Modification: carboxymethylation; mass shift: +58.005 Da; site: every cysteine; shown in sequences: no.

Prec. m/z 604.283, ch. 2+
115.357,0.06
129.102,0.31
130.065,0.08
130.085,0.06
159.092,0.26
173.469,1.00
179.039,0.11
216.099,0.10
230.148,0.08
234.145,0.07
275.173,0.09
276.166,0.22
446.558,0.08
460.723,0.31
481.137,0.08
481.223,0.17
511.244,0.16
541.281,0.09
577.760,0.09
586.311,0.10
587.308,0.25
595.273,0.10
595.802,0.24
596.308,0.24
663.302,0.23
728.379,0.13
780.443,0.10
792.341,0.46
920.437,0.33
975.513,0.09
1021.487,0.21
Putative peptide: WTKEEEETR
Certainty: high
Competing matches: none close
PTMs: none
Elemental formula: C51H78N14O20
Theoretical neutral mass: 1206.5517 Da
Cleavages seen: 5 of 8
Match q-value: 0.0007
Protein: Inner nuclear membrane protein Man1 (LEMD3, Q9Y2U8)
Taxon: Homo sapiens
Order taken from the database: T8-R9
Peak annotations: {"Imm-W": 159.092, "y2": 276.166, "y7++": 460.723, "y8++": 511.244, "prec-H2O++": 595.273, "y5": 663.302, "y6": 792.341, "y7": 920.437, "y8": 1021.487}

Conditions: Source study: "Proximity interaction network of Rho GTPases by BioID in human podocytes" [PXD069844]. organism=Homo sapiens. The sample: material: immortalized podocytes, streptavidin pulldown; treatment: BioID bait Rac1; genotype: nucleotide-free mutant. Proteolysis was carried out with trypsin. Instrument for these spectra: Orbitrap Fusion.